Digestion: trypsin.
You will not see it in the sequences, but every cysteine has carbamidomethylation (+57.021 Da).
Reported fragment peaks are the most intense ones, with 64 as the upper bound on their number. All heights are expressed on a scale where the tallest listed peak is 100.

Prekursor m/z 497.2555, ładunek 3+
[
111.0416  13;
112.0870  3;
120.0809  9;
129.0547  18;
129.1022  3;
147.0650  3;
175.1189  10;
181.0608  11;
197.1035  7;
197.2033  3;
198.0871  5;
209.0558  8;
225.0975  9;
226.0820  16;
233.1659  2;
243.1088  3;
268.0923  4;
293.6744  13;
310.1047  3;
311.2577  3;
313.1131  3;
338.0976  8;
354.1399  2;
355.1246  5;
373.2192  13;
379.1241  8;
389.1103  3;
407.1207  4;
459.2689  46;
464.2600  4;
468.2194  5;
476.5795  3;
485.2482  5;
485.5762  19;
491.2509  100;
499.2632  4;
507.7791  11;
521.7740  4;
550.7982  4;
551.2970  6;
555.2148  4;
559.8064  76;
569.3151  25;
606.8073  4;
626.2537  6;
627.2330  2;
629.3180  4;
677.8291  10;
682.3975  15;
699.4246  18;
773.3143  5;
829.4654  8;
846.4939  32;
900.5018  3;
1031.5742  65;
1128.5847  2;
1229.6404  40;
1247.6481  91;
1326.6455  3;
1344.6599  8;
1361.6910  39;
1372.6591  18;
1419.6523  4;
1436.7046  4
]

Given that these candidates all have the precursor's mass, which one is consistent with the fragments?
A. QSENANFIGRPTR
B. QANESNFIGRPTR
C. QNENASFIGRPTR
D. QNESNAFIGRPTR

Final answer: D, QNESNAFIGRPTR.

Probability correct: 0.99
Ion assignments:
imm R-NH3: 112.0870
imm F: 120.0809
y1: 175.1189
b2-H2O: 225.0975
b2-NH3: 226.0820
b2: 243.1088
y5^2+: 293.6744
b3-H2O: 354.1399
b3-NH3: 355.1246
y3: 373.2192
y8^2+: 459.2689
precursor-H2O^3+: 491.2509
y9-NH3^2+: 507.7791
y10-H2O^2+: 550.7982
y10-NH3^2+: 551.2970
b5-H2O: 555.2148
y10^2+: 559.8064
y5-NH3: 569.3151
b6-H2O: 626.2537
b6-NH3: 627.2330
y6-NH3: 682.3975
y6: 699.4246
b7-H2O: 773.3143
y7-NH3: 829.4654
y7: 846.4939
y8-NH3: 900.5018
y9: 1031.5742
y11-H2O: 1229.6404
y11: 1247.6481
y12-NH3: 1344.6599
y12: 1361.6910